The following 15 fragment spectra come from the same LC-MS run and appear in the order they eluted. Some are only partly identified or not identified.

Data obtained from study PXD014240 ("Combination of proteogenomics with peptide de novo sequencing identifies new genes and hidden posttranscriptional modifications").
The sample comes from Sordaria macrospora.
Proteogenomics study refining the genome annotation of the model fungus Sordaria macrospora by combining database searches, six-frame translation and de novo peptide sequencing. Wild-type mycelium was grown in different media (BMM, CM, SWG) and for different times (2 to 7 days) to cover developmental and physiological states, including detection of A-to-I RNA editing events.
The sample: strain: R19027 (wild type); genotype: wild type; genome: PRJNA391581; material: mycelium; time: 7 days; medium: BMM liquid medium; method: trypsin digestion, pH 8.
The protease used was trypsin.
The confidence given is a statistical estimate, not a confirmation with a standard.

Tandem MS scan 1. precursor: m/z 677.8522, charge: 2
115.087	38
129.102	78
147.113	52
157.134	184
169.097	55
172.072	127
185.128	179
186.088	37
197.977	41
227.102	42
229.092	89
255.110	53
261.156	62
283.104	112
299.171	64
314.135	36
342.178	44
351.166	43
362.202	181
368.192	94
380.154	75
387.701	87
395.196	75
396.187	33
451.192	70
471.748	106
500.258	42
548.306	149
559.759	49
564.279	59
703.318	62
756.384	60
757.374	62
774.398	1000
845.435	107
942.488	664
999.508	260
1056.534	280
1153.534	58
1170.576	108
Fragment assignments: y(1)-H2O+ (129.102), y(1)+ (147.113), a(2)+ (157.134), internal PA (169.097), internal NG (172.072), b(2)+ (185.128), internal AN (186.088), internal PE (227.102), internal NGG (229.092), y(2)+ (261.156), b(3)+ (299.171), internal PES (314.135), y(3)+ (362.202), y(7)++ (387.701), internal PAPE (395.196), b(5)-NH3+ (396.187), y(9)++ (471.748), y(10)++ (500.258), y(5)+ (548.306), b(7)-NH3+ (564.279), y(7)-H2O+ (756.384), y(7)-NH3+ (757.374), y(7)+ (774.398), y(8)+ (845.435), y(9)+ (942.488), y(10)+ (999.508), y(11)+ (1056.534), y(12)+ (1170.576)
First choice: LANGGPAPESVTNK - 99%
Modifications: none
From protein: Phosphoglucomutase (SMACR_04221, A0A8S8ZTC5)
Measured neutral mass: 1353.690 Da
Specificity: one end was not made by the enzyme

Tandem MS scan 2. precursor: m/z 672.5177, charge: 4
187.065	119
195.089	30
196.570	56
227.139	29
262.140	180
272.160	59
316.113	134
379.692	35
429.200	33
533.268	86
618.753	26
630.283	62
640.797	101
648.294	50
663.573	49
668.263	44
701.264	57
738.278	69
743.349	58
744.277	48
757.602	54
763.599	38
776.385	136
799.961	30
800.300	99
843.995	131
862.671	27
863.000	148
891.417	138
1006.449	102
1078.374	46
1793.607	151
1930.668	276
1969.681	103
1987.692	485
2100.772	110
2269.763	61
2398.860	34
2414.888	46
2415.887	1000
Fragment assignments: internal GH (195.089), y(2)+ (262.140), b(3)+ (272.160), internal GEE (316.113), y(6)-H2O++ (379.692), internal LGEE (429.200), y(4)+ (533.268), y(10)++ (618.753), y(5)-H2O+ (630.283), y(5)+ (648.294), precursor-NH3++++ (668.263), y(6)+ (776.385), y(23)+++ (862.671), y(7)+ (891.417), y(8)+ (1006.449), y(15)+ (1793.607), y(16)+ (1930.668), y(17)-H2O+ (1969.681), y(17)+ (1987.692), y(18)+ (2100.772), y(21)-NH3+ (2398.860), y(21)+ (2415.887)
First choice: TGLGEELGHDDDDD[Dehydrated]DDDDKDRDDK - 15%; alternatively TGLGEELGHDDDD[Dehydrated]DDDDDKDRDDK - 15%; alternatively TGLGEELGHD[Dehydrated]DDDDDDDDKDRDDK - 15%; alternatively TGLGEELGHDD[Dehydrated]DDDDDDDKDRDDK - 15%
Measured neutral mass: 2686.042 Da

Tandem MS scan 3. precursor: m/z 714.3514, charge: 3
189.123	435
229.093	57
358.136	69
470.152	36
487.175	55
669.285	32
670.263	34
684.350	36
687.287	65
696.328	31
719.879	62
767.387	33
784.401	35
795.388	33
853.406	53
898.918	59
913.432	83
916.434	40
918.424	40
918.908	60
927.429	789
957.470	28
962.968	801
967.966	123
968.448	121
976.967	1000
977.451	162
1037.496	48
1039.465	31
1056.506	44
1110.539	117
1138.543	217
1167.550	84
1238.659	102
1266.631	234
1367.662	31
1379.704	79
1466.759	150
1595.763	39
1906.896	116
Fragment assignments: y(2)+ (189.123), b(3)+ (229.093), b(4)+ (358.136), b(5)-NH3+ (470.152), b(5)+ (487.175), b(7)-H2O+ (669.285), b(7)-NH3+ (670.263), b(7)+ (687.287), b(18)++ (898.918), b(9)+ (916.434), b(19)-H2O++ (918.424), b(19)-NH3++ (918.908), b(19)++ (927.429), b(20)-H2O++ (967.966), b(20)-NH3++ (968.448), b(20)++ (976.967)
First choice: GGNEESLKTGNAGPRPAC[Carbamidomethyl]GVIG - 90%
Modifications: carbamidomethylation on C18
From protein: Superoxide dismutase [Cu-Zn] (SMACR_05035, A0A8S9A5J0)
Measured neutral mass: 2140.032 Da
Specificity: one end was not made by the enzyme

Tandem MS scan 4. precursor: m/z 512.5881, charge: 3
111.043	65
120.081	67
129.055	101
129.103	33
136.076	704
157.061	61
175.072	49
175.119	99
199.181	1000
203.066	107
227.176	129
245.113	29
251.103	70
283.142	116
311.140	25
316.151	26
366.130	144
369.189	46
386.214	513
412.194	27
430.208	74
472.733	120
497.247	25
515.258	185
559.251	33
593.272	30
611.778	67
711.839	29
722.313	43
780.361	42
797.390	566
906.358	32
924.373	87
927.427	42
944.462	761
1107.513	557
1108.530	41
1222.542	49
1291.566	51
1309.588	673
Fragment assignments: Imm-F (120.081), Imm-Y (136.076), internal SD-CO (175.072), y(1)+ (175.119), a(2)+ (199.181), internal SD (203.066), b(2)+ (227.176), internal N[Ammonia-loss]GK (283.142), internal YF (311.140), internal ISD (316.151), internal SDY (366.130), y(3)-NH3+ (369.189), y(3)+ (386.214), internal FN[Ammonia-loss]GK (430.208), y(8)++ (472.733), y(4)-H2O+ (497.247), y(4)+ (515.258), y(10)++ (611.778), y(12)++ (711.839), y(7)-NH3+ (780.361), y(7)+ (797.390), y(8)-NH3+ (927.427), y(8)+ (944.462), y(9)+ (1107.513), y(10)+ (1222.542), y(11)-H2O+ (1291.566), y(11)+ (1309.588)
First choice: LISDYFN[Ammonia-loss]GKEPNR - 75%
Measured neutral mass: 1534.742 Da

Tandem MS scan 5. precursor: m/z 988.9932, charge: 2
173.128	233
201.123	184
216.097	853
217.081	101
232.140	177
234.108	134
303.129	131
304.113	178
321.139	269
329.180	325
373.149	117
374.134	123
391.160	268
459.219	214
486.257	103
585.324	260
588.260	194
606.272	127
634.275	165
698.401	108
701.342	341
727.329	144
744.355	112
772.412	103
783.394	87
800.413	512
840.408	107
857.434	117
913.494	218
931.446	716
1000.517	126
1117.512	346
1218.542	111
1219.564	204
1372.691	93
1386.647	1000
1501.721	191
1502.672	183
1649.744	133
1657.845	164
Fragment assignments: internal LS-CO (173.128), internal LS (201.123), b(2)+ (216.097), y(2)-NH3+ (217.081), y(2)+ (234.108), y(3)-H2O+ (303.129), y(3)-NH3+ (304.113), y(3)+ (321.139), b(4)+ (459.219), internal KDEL (486.257), b(5)+ (588.260), y(6)+ (606.272), b(6)+ (701.342), b(7)+ (800.413), b(8)+ (913.494), y(14)-NH3+ (1372.691), y(15)-NH3+ (1501.721)
First choice: SQKDELVLSGNSLEGVSQS - 99%
Modifications: none
From protein: Large ribosomal subunit protein uL6 alpha-beta domain-containing protein (SMACR_04274, A0A8S9A2S4)
Measured neutral mass: 1975.972 Da
Specificity: one end was not made by the enzyme

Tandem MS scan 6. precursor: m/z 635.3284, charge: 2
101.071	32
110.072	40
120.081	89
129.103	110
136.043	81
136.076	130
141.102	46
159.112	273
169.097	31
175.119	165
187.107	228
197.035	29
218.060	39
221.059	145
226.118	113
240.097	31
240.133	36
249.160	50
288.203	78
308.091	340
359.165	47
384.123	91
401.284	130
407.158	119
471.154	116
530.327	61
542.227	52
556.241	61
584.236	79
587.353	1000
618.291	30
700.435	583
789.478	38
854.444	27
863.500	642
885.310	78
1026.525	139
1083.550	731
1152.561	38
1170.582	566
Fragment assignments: Imm-Y (136.076), a(2)+ (159.112), b(2)-H2O+ (169.097), y(1)+ (175.119), b(2)+ (187.107), internal GM[Dioxidation] (221.059), b(3)-H2O+ (226.118), y(2)+ (288.203), internal SGM[Dioxidation] (308.091), internal GM[Dioxidation]Y (384.123), y(3)+ (401.284), b(4)+ (407.158), internal SGM[Dioxidation]Y (471.154), y(4)+ (530.327), y(5)+ (587.353), y(6)+ (700.435), y(7)+ (863.500), y(8)+ (1026.525), y(9)+ (1083.550), y(10)-H2O+ (1152.561), y(10)+ (1170.582)
First choice: VSGM[Dioxidation]YLGEILR - 90%
Modifications: dioxidation on M4
From protein: glucokinase (SMACR_01265, A0A8S8ZXR2)
Measured neutral mass: 1268.642 Da

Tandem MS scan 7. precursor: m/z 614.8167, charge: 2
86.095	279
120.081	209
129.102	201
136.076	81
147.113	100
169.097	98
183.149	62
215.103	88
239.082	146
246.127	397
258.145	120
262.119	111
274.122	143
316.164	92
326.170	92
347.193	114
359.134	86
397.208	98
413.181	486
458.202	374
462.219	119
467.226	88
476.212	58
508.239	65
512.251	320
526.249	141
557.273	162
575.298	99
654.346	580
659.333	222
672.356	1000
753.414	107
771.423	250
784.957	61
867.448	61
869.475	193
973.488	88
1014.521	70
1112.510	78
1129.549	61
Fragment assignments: none made
First choice: unassigned
Measured neutral mass: 1227.619 Da

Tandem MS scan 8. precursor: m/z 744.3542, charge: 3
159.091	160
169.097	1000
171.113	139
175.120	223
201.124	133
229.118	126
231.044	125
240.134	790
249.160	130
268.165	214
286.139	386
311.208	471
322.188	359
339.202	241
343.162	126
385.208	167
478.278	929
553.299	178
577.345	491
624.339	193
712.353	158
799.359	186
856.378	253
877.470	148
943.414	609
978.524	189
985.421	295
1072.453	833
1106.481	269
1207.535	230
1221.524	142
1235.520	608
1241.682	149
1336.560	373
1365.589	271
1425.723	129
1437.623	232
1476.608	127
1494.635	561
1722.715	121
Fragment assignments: b(2)+ (169.097), internal AV (171.113), y(1)+ (175.120), internal ID-CO (201.124), internal ID (229.118), b(3)+ (240.134), internal PAV (268.165), internal GID (286.139), a(4)+ (311.208), y(2)+ (322.188), b(4)+ (339.202), internal VGID (385.208), y(4)+ (478.278), internal PAVGID (553.299), y(5)+ (577.345), b(7)+ (624.339), b(10)-H2O+ (877.470), b(11)-H2O+ (978.524), y(6)+ (985.421), y(7)+ (1072.453), y(8)+ (1235.520), y(9)+ (1336.560), y(10)+ (1437.623), y(11)-H2O+ (1476.608), y(11)+ (1494.635)
First choice: APAVGIDLGTTYSC[Glutathione]VGVFR - 90%
Modifications: glutathionylation on C14
From protein: Heat shock protein 70 (SMACR_08900, A0A8S8ZGZ7)
Measured neutral mass: 2230.041 Da

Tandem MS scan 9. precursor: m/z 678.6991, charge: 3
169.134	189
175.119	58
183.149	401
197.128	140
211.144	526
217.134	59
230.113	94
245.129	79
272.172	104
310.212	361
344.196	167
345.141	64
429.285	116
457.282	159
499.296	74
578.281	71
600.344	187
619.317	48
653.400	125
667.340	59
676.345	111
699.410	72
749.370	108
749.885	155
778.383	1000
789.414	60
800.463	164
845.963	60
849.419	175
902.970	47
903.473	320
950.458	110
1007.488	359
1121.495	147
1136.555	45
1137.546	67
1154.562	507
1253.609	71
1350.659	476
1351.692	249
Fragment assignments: internal PV-CO (169.134), internal IP-CO (183.149), internal PV (197.128), internal IP (211.144), internal FP-CO (217.134), internal QT (230.113), internal FP (245.129), internal PLV (310.212), internal VFP (344.196), internal PLVFPV (653.400), y(13)-NH3++ (667.340), y(14)++ (749.370), y(7)+ (778.383), y(8)+ (849.419), y(9)+ (950.458), y(10)+ (1007.488), y(11)-H2O+ (1136.555), y(11)-NH3+ (1137.546), y(11)+ (1154.562), y(12)+ (1253.609), y(13)+ (1350.659)
First choice: GGIPLVFPVFGTAPD[Dehydrated]HAQTK - 30%; alternatively GGIPLVFPVFGTAPDHAQT[Dehydrated]K - 5%
Measured neutral mass: 2033.075 Da

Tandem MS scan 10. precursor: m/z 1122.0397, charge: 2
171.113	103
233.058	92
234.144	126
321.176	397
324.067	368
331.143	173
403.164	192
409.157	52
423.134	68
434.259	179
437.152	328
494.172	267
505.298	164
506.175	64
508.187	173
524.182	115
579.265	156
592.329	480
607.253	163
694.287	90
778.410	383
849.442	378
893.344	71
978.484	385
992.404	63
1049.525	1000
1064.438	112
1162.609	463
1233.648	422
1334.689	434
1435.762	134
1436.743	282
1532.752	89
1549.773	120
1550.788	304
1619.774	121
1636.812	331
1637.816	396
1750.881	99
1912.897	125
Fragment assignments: b(2)+ (171.113), y(2)+ (234.144), y(3)+ (321.176), internal C[Carbamidomethyl]M[Dioxidation] (324.067), b(3)+ (331.143), internal VC[Carbamidomethyl]M[Dioxidation] (423.134), y(4)+ (434.259), internal C[Carbamidomethyl]M[Dioxidation]L (437.152), b(4)+ (494.172), y(5)+ (505.298), internal C[Carbamidomethyl]M[Dioxidation]LS (524.182), a(5)+ (579.265), y(6)+ (592.329), b(5)+ (607.253), b(6)+ (694.287), y(7)+ (778.410), y(8)+ (849.442), y(9)+ (978.484), b(9)-H2O+ (992.404), y(10)+ (1049.525), b(10)-NH3+ (1064.438), y(11)+ (1162.609), y(12)+ (1233.648), y(13)+ (1334.689), y(15)-NH3+ (1532.752), y(15)+ (1549.773), y(16)-NH3+ (1619.774), y(16)+ (1636.812), y(16)+ M+1 (1637.816)
First choice: AVC[Carbamidomethyl]M[Dioxidation]LSNTTAIAEAWSALSSK - 90%
Modifications: carbamidomethylation on C3 and dioxidation on M4
From protein: Tubulin alpha chain (SMACR_08161, A0A8S8ZBB6)
Measured neutral mass: 2242.065 Da

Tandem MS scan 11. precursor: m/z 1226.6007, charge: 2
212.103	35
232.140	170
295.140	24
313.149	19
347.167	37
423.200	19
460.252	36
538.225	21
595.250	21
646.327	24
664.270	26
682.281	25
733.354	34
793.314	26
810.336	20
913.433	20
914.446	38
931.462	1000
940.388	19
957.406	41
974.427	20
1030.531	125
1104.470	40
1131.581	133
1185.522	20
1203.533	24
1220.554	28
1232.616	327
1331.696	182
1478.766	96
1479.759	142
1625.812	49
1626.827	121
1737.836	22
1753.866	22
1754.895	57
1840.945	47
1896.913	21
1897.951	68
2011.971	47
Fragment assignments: internal PN (212.103), y(2)+ (232.140), internal PNT-H2O (295.140), internal PNT (313.149), y(3)+ (347.167), b(5)-H2O+ (423.200), y(4)+ (460.252), b(6)-NH3+ (538.225), b(7)-NH3+ (595.250), y(5)+ (646.327), b(8)-NH3+ (682.281), y(6)+ (733.354), b(9)-NH3+ (810.336), y(8)-NH3+ (914.446), y(8)+ (931.462), b(10)-NH3+ (957.406), b(10)+ (974.427), y(9)+ (1030.531), b(11)-NH3+ (1104.470), y(10)+ (1131.581), b(12)-NH3+ (1203.533), b(12)+ (1220.554), y(11)+ (1232.616), y(12)+ (1331.696), y(13)+ (1478.766), y(13)+ M+1 (1479.759), y(14)+ (1625.812), y(15)+ (1753.866), y(16)+ (1840.945), y(17)+ (1897.951), y(18)+ (2011.971)
First choice: AGPNTNGSQFFVTTVPTSWLDGR - 99%
Modifications: none
From protein: Peptidyl-prolyl cis-trans isomerase (SMACR_01404, A0A8S8ZUD7)
Measured neutral mass: 2451.187 Da
Specificity: one end was not made by the enzyme

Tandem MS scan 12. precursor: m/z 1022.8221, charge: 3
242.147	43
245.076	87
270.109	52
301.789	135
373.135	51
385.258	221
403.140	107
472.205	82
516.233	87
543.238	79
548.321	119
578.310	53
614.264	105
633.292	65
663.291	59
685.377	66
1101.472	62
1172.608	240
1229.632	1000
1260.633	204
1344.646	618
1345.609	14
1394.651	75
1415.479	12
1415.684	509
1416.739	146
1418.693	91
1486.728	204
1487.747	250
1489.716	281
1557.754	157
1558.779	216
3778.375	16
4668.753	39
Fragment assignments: internal AVA (242.147), internal ED (245.076), b(3)-H2O+ (270.109), y(3)+ (385.258), b(4)+ (403.140), b(5)+ (516.233), y(4)+ (548.321), y(10)-NH3++ (578.310), y(5)+ (685.377), y(10)+ (1172.608), y(11)+ (1229.632), y(12)+ (1344.646), y(13)+ (1415.684), y(14)+ (1486.728), y(15)+ (1557.754)
First choice: GTEDLDFFIGDEAVAAAN[Deamidated]GPGYGLHYPIR - 90%
Modifications: deamidation on N18
From protein: Actin-related protein 3 (SMACR_02441, A0A8S8ZND9)
Measured neutral mass: 3065.444 Da

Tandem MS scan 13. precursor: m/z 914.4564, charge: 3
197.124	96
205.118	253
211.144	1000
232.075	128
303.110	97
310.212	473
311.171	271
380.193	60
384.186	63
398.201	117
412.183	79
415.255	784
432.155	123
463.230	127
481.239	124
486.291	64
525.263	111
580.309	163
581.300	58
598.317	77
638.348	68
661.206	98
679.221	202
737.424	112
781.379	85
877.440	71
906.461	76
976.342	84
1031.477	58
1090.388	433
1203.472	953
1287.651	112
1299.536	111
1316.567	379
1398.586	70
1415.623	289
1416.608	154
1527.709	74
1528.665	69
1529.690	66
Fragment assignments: y(2)+ (205.118), internal PI (211.144), b(2)+ (232.075), b(3)+ (303.110), internal VPI (310.212), internal NPV (311.171), internal SNPV (398.201), internal PEAN (412.183), y(4)+ (415.255), b(4)+ (432.155), internal PEANI (525.263), internal PVNSTV (598.317), internal PEANIL (638.348), b(6)-H2O+ (661.206), b(6)+ (679.221), b(9)+ (976.342), b(10)+ (1090.388), b(11)+ (1203.472), b(12)-NH3+ (1299.536), b(12)+ (1316.567), b(13)-NH3+ (1398.586), b(13)+ (1415.623)
First choice: AC[Carbamidomethyl]AESC[Carbamidomethyl]PEANILVISNPVNSTVPIVS - 90%
Modifications: carbamidomethylation on C2 and carbamidomethylation on C6
From protein: Malate dehydrogenase (SMACR_08400, A0A8S8ZBS2)
Measured neutral mass: 2740.347 Da
Specificity: one end was not made by the enzyme

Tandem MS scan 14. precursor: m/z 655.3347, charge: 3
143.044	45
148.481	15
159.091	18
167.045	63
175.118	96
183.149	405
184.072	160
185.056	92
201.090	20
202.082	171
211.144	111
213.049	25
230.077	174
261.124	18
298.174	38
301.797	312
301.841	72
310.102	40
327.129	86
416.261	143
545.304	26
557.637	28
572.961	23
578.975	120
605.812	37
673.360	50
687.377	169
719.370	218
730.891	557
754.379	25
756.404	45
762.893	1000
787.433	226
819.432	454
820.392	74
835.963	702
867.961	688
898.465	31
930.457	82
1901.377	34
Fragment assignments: none made
First choice: unassigned
Measured neutral mass: 1962.982 Da

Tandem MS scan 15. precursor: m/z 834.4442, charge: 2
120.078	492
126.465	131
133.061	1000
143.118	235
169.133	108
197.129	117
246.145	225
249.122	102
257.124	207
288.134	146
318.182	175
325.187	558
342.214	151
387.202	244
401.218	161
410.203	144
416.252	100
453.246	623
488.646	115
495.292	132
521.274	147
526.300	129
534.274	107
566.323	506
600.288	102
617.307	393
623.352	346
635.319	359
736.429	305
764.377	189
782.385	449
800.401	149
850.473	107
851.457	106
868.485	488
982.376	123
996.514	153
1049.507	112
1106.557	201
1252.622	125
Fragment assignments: Imm-F (120.078), y(1)+ (133.061), a(2)+ (143.118), internal PV-CO (169.133), internal PV (197.129), y(2)+ (246.145), internal FT (249.122), internal QQ (257.124), b(3)+ (318.182), internal PVQ (325.187), b(4)-H2O+ (401.218), y(4)+ (416.252), internal PVQQ (453.246), internal PVQQLG (623.352), b(6)-H2O+ (635.319), b(7)-H2O+ (782.385), b(7)+ (800.401), y(8)-NH3+ (851.457), y(8)+ (868.485), b(9)+ (996.514), b(10)-H2O+ (1106.557), b(11)+ (1252.622)
First choice: LGFTFSFPVQQLGIN - 90%
Modifications: none
From protein: glucokinase (SMACR_01265, A0A8S8ZXR2)
Measured neutral mass: 1666.874 Da
Specificity: one end was not made by the enzyme